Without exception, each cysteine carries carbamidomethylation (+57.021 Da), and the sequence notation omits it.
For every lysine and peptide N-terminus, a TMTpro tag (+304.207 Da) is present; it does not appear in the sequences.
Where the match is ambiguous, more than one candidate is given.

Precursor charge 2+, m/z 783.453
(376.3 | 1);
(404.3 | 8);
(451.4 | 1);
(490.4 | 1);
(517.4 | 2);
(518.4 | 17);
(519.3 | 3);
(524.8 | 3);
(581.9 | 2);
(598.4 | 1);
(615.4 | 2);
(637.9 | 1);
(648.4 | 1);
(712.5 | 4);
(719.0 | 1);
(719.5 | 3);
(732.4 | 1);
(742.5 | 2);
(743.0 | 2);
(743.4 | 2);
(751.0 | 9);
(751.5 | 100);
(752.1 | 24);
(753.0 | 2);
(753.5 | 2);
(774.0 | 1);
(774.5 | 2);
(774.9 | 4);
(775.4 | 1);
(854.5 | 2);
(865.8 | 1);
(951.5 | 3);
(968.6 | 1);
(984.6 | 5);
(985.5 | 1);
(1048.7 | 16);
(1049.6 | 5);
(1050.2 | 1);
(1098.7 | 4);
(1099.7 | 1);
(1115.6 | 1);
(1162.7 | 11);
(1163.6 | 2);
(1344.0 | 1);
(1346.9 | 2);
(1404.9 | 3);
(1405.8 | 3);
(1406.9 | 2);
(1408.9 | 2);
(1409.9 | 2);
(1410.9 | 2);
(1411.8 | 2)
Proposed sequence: VNPPAANM(ox)K [99%]
Modifications: oxidation on M8 | Backbone bonds with an ion: 4 of 8 | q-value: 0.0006 | Precursor neutral mass: 1564.891 Da | Order not shown by the fragments: P3-N7
Peak identities:
(376.3 | 1) <?>;
(404.3 | 8) <b1>;
(451.4 | 1) <y1>;
(490.4 | 1) <?>;
(517.4 | 2) <?>;
(518.4 | 17) <b2>;
(519.3 | 3) <b2 M+1>;
(524.8 | 3) <y7(2+)>;
(581.9 | 2) <?>;
(598.4 | 1) <?>;
(615.4 | 2) <?>;
(637.9 | 1) <?>;
(648.4 | 1) <?>;
(712.5 | 4) <?>;
(719.0 | 1) <?>;
(719.5 | 3) <?>;
(732.4 | 1) <?>;
(742.5 | 2) <?>;
(743.0 | 2) <?>;
(743.4 | 2) <?>;
(751.0 | 9) <?>;
(751.5 | 100) <?>;
(752.1 | 24) <?>;
(753.0 | 2) <?>;
(753.5 | 2) <?>;
(774.0 | 1) <?>;
(774.5 | 2) <prec-18(2+)>;
(774.9 | 4) <?>;
(775.4 | 1) <?>;
(854.5 | 2) <?>;
(865.8 | 1) <?>;
(951.5 | 3) <?>;
(968.6 | 1) <b7>;
(984.6 | 5) <?>;
(985.5 | 1) <?>;
(1048.7 | 16) <y7>;
(1049.6 | 5) <y7 M+1>;
(1050.2 | 1) <?>;
(1098.7 | 4) <b8-17>;
(1099.7 | 1) <b8-17 M+1>;
(1115.6 | 1) <b8>;
(1162.7 | 11) <y8>;
(1163.6 | 2) <y8 M+1>;
(1344.0 | 1) <?>;
(1346.9 | 2) <?>;
(1404.9 | 3) <?>;
(1405.8 | 3) <?>;
(1406.9 | 2) <?>;
(1408.9 | 2) <?>;
(1409.9 | 2) <?>;
(1410.9 | 2) <?>;
(1411.8 | 2) <?>

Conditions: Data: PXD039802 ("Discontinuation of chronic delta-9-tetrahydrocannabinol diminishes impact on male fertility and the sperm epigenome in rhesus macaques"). The material is from Macaca mulatta. The sample: run type: fraction series; material: seminal fluid; mixed conditions: pre-THC, moderate THC, heavy THC and post-discontinuation samples plus pooled reference. Proteolysis: trypsin. Source instrument: Orbitrap Fusion. Expect fragment mass errors of up to 0.5 m/z.